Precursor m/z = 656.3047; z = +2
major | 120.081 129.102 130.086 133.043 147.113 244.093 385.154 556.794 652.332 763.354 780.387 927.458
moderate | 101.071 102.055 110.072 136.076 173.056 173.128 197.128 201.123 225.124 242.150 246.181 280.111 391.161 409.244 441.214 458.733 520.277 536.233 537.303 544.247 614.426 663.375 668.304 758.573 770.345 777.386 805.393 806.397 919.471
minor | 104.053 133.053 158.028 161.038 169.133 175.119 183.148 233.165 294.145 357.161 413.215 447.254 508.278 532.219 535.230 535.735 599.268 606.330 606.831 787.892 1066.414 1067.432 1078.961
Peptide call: (pyro)-QLC(cam)FQDQYVK
Match probability: 99%
Modifications: cyclisation to pyroglutamate on the N-terminus and carbamidomethylation on C3 | Molecular formula: C59H86N14O18S | Theoretical neutral mass: 1310.5965 Da | Precursor error: -1.3 ppm | Matched intensity: 64% | Protein match: Gem-associated protein 5 (GEMIN5, Q8TEQ6) | Observed mass: 1310.595 Da | Stretches of unproven order: Q1-L2
Annotated peaks: 101.071 (Q immonium), 120.081 (F immonium), 129.102 (y_1-H2O), 130.086 (y_1-NH3), 133.043 (C(cam) immonium), 136.076 (Y immonium), 147.113 (y_1), 197.128 (a_2), 225.124 (b_2), 244.093 (int(QD)), 246.181 (y_2), 357.161 (a_3), 385.154 (b_3), 391.161 (int(FQD)), 409.244 (y_3), 520.277 (y_4-NH3), 532.219 (b_4), 535.735 (y_8-NH3++), 537.303 (y_4), 544.247 (y_8++), 652.332 (y_5), 763.354 (y_6-NH3), 780.387 (y_6), 927.458 (y_7)

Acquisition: The sample material stems from Homo sapiens. The sample: strain: U2OS; extract: His10-SUMO-2 conjugate purification (denaturing). The proteins were cleaved with trypsin. The technique used to fragment the peptides was HCD.